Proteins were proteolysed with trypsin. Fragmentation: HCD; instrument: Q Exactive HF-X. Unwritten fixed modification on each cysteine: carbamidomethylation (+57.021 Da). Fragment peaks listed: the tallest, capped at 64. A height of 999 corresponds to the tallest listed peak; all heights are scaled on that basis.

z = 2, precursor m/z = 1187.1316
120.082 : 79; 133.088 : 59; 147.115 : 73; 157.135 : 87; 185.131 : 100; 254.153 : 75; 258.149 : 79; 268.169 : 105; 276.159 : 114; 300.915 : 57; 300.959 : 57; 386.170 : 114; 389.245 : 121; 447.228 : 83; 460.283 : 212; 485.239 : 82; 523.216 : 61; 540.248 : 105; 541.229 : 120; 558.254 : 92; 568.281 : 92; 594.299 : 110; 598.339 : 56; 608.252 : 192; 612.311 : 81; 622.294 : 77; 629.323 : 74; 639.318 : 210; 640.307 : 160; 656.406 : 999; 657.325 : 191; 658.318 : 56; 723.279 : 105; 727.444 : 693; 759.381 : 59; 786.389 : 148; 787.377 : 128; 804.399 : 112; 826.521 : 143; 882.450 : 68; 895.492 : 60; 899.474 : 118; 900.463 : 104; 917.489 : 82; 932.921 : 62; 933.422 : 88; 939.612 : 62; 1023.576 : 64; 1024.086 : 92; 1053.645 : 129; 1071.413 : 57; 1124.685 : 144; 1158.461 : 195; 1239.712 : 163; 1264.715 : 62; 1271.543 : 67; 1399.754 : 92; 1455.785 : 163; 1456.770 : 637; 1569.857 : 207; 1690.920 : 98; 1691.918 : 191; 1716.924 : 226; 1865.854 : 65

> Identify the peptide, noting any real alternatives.
#1 ATVGDNVFIGCN(+0.98)ANLVAPVAIEK | very strong, 99%

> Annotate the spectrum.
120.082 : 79 imm. F; 133.088 : 59 n/a; 147.115 : 73 y1; 157.135 : 87 int(AI-CO); 185.131 : 100 int(AI); 254.153 : 75 b3-H2O; 258.149 : 79 y2-H2O; 268.169 : 105 int(VAP); 276.159 : 114 y2; 300.915 : 57 n/a; 300.959 : 57 n/a; 386.170 : 114 int(VGDN); 389.245 : 121 y3; 447.228 : 83 n/a; 460.283 : 212 y4; 485.239 : 82 n/a; 523.216 : 61 n/a; 540.248 : 105 b6-H2O; 541.229 : 120 b6-NH3; 558.254 : 92 b6; 568.281 : 92 n/a; 594.299 : 110 n/a; 598.339 : 56 n/a; 608.252 : 192 n/a; 612.311 : 81 n/a; 622.294 : 77 n/a; 629.323 : 74 n/a; 639.318 : 210 b7-H2O; 640.307 : 160 b7-NH3; 656.406 : 999 y6; 657.325 : 191 b7; 658.318 : 56 n/a; 723.279 : 105 n/a; 727.444 : 693 y7; 759.381 : 59 n/a; 786.389 : 148 b8-H2O; 787.377 : 128 b8-NH3; 804.399 : 112 b8; 826.521 : 143 y8; 882.450 : 68 n/a; 895.492 : 60 n/a; 899.474 : 118 b9-H2O; 900.463 : 104 b9-NH3; 917.489 : 82 b9; 932.921 : 62 n/a; 933.422 : 88 n/a; 939.612 : 62 n/a; 1023.576 : 64 n/a; 1024.086 : 92 n/a; 1053.645 : 129 y10; 1071.413 : 57 n/a; 1124.685 : 144 y11; 1158.461 : 195 n/a; 1239.712 : 163 y12; 1264.715 : 62 n/a; 1271.543 : 67 n/a; 1399.754 : 92 y13; 1455.785 : 163 n/a; 1456.770 : 637 y14; 1569.857 : 207 y15; 1690.920 : 98 n/a; 1691.918 : 191 n/a; 1716.924 : 226 y16; 1865.854 : 65 n/a

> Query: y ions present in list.
y1, y2, y3, y4, y6, y7, y8, y10, y11, y12, y13, y14, y15 and y16.

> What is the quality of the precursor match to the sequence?
The error is +18.6 ppm relative to the theoretical m/z of 1187.1096.

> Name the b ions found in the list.
b6, b7, b8 and b9.

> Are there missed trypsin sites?
Missed sites: 0.